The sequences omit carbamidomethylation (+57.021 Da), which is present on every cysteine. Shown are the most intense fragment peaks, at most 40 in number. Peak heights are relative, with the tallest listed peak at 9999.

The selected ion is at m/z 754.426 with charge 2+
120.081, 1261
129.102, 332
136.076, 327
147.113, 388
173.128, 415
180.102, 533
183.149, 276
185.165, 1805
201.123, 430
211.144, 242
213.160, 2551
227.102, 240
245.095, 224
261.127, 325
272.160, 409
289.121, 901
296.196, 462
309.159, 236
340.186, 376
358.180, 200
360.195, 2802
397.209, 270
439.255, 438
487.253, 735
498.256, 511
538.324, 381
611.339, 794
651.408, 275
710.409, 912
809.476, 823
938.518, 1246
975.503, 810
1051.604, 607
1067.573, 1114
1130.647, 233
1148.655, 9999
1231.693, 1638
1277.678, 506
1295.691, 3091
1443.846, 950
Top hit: VIM[Oxidation]PLEVVLTSYK, probability 99%
Calculated monoisotopic mass: 1506.8368 Da
Matched intensity: 80%
Bond coverage: 10 of 12
Identified fragments:
  129.102 y1-H2O
  136.076 imm Y
  147.113 y1
  183.149 int(PL-CO)
  185.165 a2
  211.144 int(PL)
  213.160 b2
  245.095 int(M[Oxidation]P)
  261.127 int(IM[Oxidation])
  296.196 b3-CH4SO
  340.186 int(PLE)
  358.180 int(IM[Oxidation]P)
  360.195 b3
  397.209 y3
  439.255 int(PLEV)
  498.256 y4
  538.324 int(PLEVV)
  611.339 y5
  651.408 int(PLEVVL)
  710.409 y6
  809.476 y7
  938.518 y8
  1051.604 y9
  1130.647 y10-H2O
  1148.655 y10
  1231.693 y11-CH4SO
  1277.678 y11-H2O
  1295.691 y11

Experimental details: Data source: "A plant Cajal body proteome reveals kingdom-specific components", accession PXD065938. The sample was taken from Nicotiana benthamiana. Sample conditions: material: leaf nuclear fractions and isolated Cajal bodies; extract: fluorescence-activated sorted nuclei and particles, crosslink reversed; method: label-free, Orbitrap Exploris 480, top20 HCD; pooled peak list. enzyme=trypsin. Processing: isotope clusters collapsed and converted to charge 1; other peaks left as measured.